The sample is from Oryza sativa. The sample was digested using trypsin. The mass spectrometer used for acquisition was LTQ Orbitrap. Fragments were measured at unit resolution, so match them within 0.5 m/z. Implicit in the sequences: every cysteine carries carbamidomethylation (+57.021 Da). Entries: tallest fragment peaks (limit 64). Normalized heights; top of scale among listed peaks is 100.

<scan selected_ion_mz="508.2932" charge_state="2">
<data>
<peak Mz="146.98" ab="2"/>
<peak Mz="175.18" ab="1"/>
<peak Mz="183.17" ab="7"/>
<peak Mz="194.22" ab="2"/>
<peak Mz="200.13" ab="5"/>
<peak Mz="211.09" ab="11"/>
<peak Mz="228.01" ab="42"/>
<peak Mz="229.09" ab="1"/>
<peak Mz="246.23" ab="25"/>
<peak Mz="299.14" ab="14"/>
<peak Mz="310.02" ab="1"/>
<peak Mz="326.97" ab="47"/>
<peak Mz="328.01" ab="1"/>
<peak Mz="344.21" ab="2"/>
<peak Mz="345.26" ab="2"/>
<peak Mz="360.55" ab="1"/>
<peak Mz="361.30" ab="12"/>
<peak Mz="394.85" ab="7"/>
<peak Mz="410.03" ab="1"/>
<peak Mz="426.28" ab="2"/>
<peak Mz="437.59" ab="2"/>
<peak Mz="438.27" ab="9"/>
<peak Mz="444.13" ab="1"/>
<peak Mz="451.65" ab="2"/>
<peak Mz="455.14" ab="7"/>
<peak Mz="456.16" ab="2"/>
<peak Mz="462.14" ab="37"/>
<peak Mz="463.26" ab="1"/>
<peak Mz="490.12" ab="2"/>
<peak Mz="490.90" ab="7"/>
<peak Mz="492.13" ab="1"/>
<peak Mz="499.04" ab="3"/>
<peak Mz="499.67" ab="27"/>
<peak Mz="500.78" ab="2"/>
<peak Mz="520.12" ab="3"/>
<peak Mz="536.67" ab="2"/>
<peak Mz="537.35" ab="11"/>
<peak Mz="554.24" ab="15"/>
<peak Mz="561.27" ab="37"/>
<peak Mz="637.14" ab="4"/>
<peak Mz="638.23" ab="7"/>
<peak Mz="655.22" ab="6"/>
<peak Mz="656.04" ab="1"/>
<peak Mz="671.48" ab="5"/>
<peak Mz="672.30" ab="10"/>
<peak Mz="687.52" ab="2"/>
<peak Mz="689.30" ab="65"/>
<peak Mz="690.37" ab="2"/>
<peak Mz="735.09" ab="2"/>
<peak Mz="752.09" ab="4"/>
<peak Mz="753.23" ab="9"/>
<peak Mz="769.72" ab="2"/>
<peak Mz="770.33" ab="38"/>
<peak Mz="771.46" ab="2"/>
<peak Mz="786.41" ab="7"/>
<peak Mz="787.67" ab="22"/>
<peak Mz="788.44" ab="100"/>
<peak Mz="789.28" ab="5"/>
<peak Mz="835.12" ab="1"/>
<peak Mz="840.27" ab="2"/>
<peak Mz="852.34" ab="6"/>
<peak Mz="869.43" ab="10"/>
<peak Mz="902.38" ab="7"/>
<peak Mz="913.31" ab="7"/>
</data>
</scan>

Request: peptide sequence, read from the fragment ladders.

Charge 2+ and m/z 508.2932 put the neutral mass of the precursor at 1014.572 Da.

y ladder, starting at 19.018 for water plus a proton, read from the C-terminus:
y1 146.98: +127.96 = K/Q
y2 246.23: +99.25 = V
y3 361.30: +115.07 = D
y4 462.14: +100.84 = T
y5 561.27: +99.13 = V
y6 689.30: +128.03 = K/Q
y7 788.44: +99.14 = V
y8 902.38: +113.94 = N
The last y ion falls 113.20 short of MH+, which corresponds to L/I

b series read N-terminus first; origin at a proton (1.007):
b2 228.01: +227.00 = a gap, perhaps A + R, or K/Q + V, or L/I + N
b3 326.97: +98.96 = V
b4 455.14: +128.17 = K/Q
b5 554.24: +99.10 = V
b6 655.22: +100.98 = T
b7 770.33: +115.11 = D
b8 869.43: +99.10 = V
End of the b ladder to MH+ - H2O: 128.14 = K/Q

The match is LNVQVTDVK (calculated mass 1014.571 Da). These steps cannot tell L from I or K from Q.

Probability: 99%
Assigned peaks: y1+ at 146.98, a2+ at 200.13, b2-NH3+ at 211.09, b2+ at 228.01, y2+ at 246.23, a3+ at 299.14, b3+ at 326.97, y3+ at 361.30, y7++ at 394.85, b4-NH3+ at 438.27, b4+ at 455.14, b4+ M+1 at 456.16, y4+ at 462.14, y4+ M+1 at 463.26, b5-NH3+ at 537.35, b5+ at 554.24, y5+ at 561.27, b6-NH3+ at 638.23, b6+ at 655.22, b6+ M+1 at 656.04, y6-NH3+ at 672.30, y6+ at 689.30, y6+ M+1 at 690.37, b7-NH3+ at 753.23, b7+ at 770.33, b7+ M+1 at 771.46, y7+ at 788.44, y7+ M+1 at 789.28, b8-NH3+ at 852.34, b8+ at 869.43, y8+ at 902.38